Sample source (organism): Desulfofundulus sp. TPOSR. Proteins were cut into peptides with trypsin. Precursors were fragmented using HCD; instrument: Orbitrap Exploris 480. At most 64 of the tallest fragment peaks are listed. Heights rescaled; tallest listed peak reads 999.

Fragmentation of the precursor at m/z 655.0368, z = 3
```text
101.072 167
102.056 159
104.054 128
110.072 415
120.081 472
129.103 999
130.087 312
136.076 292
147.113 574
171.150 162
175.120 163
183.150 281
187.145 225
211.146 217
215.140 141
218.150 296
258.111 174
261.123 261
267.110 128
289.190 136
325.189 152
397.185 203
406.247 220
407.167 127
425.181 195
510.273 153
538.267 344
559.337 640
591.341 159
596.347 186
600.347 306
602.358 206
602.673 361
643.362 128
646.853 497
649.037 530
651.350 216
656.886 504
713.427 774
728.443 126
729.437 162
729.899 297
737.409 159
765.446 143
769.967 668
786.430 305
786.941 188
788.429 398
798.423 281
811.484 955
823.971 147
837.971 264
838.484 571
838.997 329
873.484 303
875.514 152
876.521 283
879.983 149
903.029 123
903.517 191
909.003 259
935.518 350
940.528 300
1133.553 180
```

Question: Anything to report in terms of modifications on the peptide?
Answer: None.

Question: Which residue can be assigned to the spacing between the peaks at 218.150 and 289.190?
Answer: Subtraction gives 71.040, which matches the residue mass of alanine (A) (71.037).

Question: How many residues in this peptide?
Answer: 19 residues long.

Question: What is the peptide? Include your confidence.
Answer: GTEHLLLGLIREGEGVAAK
P(correct): 0.99

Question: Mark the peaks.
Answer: 102.056 [imm. E]; 110.072 [imm. H]; 129.103 [y1-18]; 130.087 [y1-17]; 147.113 [y1]; 218.150 [y2]; 267.110 [internal EH]; 289.190 [y3]; 397.185 [a4]; 407.167 [b4-18]; 425.181 [b4]; 510.273 [a5]; 538.267 [b5]; 559.337 [y16^3]; 591.341 [y12-18^2]; 600.347 [y12^2]; 602.358 [b11^2]; 649.037 [p-18^3]; 651.350 [b6]; 656.886 [y13^2]; 713.427 [y14^2]; 769.967 [y15^2]; 788.429 [b15^2]; 837.971 [b16^2]; 838.484 [y16^2]; 873.484 [b17^2]; 903.029 [y17^2]; 909.003 [b18^2]